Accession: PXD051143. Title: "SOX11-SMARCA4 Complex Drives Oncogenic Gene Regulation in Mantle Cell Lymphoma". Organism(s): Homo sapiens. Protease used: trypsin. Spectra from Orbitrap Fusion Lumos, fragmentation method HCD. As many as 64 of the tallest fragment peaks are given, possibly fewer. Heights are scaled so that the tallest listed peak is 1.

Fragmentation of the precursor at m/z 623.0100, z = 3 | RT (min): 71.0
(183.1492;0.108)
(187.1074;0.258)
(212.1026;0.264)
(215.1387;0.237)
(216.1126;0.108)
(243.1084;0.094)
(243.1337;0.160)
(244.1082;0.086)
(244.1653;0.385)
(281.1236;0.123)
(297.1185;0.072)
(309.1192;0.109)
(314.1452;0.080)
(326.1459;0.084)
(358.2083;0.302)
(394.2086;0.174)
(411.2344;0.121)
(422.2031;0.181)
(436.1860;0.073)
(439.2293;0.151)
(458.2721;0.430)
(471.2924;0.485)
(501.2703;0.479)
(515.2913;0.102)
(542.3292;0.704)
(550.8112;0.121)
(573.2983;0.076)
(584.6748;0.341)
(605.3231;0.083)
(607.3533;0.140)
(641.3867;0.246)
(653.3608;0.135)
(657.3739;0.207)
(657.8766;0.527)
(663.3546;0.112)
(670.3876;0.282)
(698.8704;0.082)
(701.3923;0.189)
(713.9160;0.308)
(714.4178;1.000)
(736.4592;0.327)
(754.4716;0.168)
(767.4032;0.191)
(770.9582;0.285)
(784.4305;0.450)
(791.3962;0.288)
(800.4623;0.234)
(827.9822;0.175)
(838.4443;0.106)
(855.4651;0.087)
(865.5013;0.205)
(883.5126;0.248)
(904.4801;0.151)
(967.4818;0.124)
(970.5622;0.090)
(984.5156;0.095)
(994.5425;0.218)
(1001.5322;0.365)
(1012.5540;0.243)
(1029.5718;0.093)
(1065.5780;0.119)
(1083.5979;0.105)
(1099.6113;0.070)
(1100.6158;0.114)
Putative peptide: ELIK[Carboxymethyl]VLEEANQAINPK 0.70
Assigned peaks:
int. NP	212.10
a2	215.14
int. NQ	243.11
b2	243.13
y2	244.17
int. ANQ	314.15
y3	358.21
y4	471.29
b5	641.39
y6-NH3	653.36
b11++	663.35
y6	670.39
b12++	698.87
b6-H2O	736.46
b6	754.47
y7-NH3	767.40
y7	784.43
y8-NH3	838.44
y8	855.47
b7-H2O	865.50
b7	883.51
y9-NH3	967.48
y9	984.52
b8-H2O	994.54
b8	1012.55
b9-H2O	1065.58
b9	1083.60